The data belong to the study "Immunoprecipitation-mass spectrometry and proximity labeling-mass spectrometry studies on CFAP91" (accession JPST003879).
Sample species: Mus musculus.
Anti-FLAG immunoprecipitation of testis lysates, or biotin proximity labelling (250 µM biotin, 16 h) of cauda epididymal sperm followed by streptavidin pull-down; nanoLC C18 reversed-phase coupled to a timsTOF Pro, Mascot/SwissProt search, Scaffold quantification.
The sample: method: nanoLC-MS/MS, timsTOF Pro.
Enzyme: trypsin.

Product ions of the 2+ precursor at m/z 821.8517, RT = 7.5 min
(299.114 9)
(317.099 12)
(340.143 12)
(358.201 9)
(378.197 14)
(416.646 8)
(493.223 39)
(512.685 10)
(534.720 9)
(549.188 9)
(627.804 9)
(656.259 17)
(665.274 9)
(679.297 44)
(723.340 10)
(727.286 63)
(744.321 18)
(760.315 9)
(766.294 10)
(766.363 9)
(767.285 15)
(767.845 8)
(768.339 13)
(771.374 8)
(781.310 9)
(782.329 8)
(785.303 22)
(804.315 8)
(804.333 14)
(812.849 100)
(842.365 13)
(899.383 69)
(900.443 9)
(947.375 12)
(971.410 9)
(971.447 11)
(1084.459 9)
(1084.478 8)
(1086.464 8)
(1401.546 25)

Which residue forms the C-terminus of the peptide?
Lysine, written K.

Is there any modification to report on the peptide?
No.

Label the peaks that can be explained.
{"y4": 378.20, "y5 +D": 493.22, "y6 +W": 679.30, "y7 +Y": 842.37, "y8 +G": 899.38, "y10 +NA": 1084.48, "y13 +DSD": 1401.55, "b7": 744.32, "b6-NH3": 656.26, "b7-NH3": 727.29, "b9-NH3": 947.38, "prec-H2O++": 812.85}

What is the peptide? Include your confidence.
QLDSDNAGYWDSSGK
Reliability: very strong, 99%
Lower-ranked matches: none